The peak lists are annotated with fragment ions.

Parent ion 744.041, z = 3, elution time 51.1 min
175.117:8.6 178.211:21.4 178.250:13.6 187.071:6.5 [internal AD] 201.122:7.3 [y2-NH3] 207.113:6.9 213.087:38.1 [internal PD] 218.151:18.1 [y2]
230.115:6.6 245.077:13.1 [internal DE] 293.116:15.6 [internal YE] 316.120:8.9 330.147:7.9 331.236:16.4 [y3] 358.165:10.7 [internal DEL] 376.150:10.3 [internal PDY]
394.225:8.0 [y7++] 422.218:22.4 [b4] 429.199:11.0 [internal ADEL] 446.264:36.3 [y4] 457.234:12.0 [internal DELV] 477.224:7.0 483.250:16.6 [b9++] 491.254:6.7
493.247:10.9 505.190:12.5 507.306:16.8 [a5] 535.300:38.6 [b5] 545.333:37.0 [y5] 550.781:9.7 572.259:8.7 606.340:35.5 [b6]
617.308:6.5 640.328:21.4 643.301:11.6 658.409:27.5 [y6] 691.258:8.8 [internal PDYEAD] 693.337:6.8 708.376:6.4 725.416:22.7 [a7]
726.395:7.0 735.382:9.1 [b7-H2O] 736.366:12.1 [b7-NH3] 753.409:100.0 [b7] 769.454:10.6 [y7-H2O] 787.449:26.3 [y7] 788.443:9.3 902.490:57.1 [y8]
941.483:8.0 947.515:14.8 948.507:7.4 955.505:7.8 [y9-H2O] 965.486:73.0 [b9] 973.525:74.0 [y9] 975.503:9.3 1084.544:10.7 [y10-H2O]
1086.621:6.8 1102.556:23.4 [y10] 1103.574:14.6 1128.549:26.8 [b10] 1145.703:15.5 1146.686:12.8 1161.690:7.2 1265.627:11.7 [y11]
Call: IGNHIAFPDYEADELVDIAK
How sure: almost certain
PTMs: none
Explained intensity: 75%
Backbone bonds with an ion: 14 of 19
Residues the ladder does not order: I1-H4, P8-D9, A19-K20

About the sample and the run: Material from Pyropia haitanensis was analysed. Freeze-dried thalli lysed in SDT buffer, acetone-precipitated, trypsin-digested, desalted; peptides fractionated and analysed by nano-LC (Easy-nLC 1200, PepMap C18) MS/MS on an Orbitrap Fusion Lumos; label-free quantification. Recorded for this sample: material: thalli; treatment: hydrated (control). Digestion enzyme: trypsin. MS instrument: Orbitrap Fusion Lumos | fragmentation: HCD.